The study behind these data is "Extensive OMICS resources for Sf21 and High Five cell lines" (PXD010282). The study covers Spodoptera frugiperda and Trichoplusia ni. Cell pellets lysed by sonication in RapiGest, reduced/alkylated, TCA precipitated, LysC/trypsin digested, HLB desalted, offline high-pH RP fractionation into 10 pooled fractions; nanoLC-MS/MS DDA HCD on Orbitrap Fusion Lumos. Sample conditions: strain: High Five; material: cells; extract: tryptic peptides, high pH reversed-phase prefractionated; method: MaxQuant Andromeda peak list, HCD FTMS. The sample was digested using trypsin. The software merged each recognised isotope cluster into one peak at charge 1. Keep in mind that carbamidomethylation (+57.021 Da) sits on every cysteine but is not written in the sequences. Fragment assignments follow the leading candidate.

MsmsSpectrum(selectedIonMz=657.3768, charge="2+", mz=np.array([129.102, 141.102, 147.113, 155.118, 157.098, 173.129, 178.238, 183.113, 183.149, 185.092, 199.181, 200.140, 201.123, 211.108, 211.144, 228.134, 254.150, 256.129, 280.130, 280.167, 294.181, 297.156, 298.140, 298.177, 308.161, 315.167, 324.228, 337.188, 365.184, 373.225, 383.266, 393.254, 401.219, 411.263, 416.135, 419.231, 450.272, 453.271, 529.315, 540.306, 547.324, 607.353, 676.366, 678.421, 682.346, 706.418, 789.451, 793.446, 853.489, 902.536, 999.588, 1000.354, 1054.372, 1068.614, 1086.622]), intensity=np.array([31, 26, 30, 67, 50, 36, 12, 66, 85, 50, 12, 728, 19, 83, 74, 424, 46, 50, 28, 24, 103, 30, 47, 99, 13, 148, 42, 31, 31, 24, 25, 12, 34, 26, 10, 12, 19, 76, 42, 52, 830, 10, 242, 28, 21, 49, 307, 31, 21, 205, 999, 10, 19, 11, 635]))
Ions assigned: 129.10 is y1-H2O | 147.11 is y1 | 157.10 is int(GV) | 173.13 is int(IS-CO) | 183.11 is int(IS-H2O) | 183.15 is int(PL-CO) | 185.09 is int(SP) | 200.14 is a2 | 201.12 is int(IS) | 211.11 is b2-NH3 | 211.14 is int(PL) | 228.13 is b2 | 254.15 is int(PGV) | 280.17 is int(ISP-H2O) | 294.18 is y2 | 297.16 is b3-H2O | 298.14 is b3-NH3 | 298.18 is int(ISP) | 315.17 is b3 | 324.23 is int(PLI) | 393.25 is y3 | 401.22 is int(PGVF) | 411.26 is int(ISPL) | 450.27 is y4 | 453.27 is int(PLIE) | 547.32 is y5 | 676.37 is y6 | 789.45 is y7 | 902.54 is y8 | 999.59 is y9 | 1068.61 is y10-H2O | 1086.62 is y10
Assignment: NISPLIEPGVFK [very high]
PTMs: none
Formula: C62H100N14O17
Precursor error: -0.0 ppm
Intensity explained: 90%
Backbone bonds with an ion: 10 of 11
Protein's organism: Trichoplusia ni
Order not fixed by the main ion series: N1-I2